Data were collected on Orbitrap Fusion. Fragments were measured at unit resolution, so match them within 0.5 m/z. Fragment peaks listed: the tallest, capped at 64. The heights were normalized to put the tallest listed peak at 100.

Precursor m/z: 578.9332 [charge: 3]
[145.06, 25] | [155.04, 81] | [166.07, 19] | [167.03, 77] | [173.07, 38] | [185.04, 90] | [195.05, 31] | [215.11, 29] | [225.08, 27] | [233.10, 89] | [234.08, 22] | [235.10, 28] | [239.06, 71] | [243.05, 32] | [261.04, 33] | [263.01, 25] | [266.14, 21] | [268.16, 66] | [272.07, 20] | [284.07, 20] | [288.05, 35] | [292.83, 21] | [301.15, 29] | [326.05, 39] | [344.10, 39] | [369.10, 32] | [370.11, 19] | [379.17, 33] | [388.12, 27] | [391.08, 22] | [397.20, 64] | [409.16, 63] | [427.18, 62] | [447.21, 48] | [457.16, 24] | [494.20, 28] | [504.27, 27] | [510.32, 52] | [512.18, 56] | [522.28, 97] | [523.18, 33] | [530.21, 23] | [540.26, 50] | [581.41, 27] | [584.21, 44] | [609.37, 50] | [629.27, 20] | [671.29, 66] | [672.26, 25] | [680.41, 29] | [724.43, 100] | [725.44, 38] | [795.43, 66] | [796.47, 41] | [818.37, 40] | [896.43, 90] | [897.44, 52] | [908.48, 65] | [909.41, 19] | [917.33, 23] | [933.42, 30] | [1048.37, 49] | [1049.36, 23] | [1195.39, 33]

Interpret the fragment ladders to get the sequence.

With a charge of 3+, the precursor at m/z 578.9332 amounts to 1733.778 Da as a neutral molecule.

The y ladder begins at 19.018 (water plus a proton) and is read from the C-terminus:
y? 155.04: +136.02 = a gap of unknown composition
y? 284.07: +129.03 = E
y? 447.21: +163.14 = Y
y? 584.21: +137.00 = H
y? 671.29: +87.08 = S
y? 818.37: +147.08 = F
y? 933.42: +115.05 = D
y? 1048.37: +114.95 = D
y? 1195.39: +147.02 = F
End of the y ladder to MH+: 539.40 = a gap of unknown composition

The b series goes from the N-terminus, and its starting value is a proton (1.007):
b2 239.06: +238.05 = a gap that could be H + T
b4 427.18: +188.12 = a gap that could be G + M, or S + T
b5 540.26: +113.08 = L/I
b? 917.33: +377.07 = a gap of unknown composition

So far the sequence reads (238.05 Da)(188.12 Da)LFDDFSHYE(136.02 Da), with masses in place of the unread parts. Each L may be isoleucine.

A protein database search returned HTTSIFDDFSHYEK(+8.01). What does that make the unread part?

238.05: HT, 238.107 by calculation
188.12: TS, 188.080 by calculation
136.02: K(+8.01), 136.109 by calculation
Total: 1733.778 Da calculated, 1733.778 Da from the precursor.

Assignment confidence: 0.99
Peaks accounted for:
y1 155.04
b2 239.06
y2-H2O 266.14
y2 284.07
y4²⁺ 292.83
b6²⁺ 344.10
b4-H2O 409.16
b4 427.18
y3 447.21
b5-H2O 522.28
b5-H2O+i 523.18
b5 540.26
y4 584.21
y5 671.29
y5+i 672.26
y6 818.37
b8 917.33
y7 933.42
y8 1048.37
y8+i 1049.36
y9 1195.39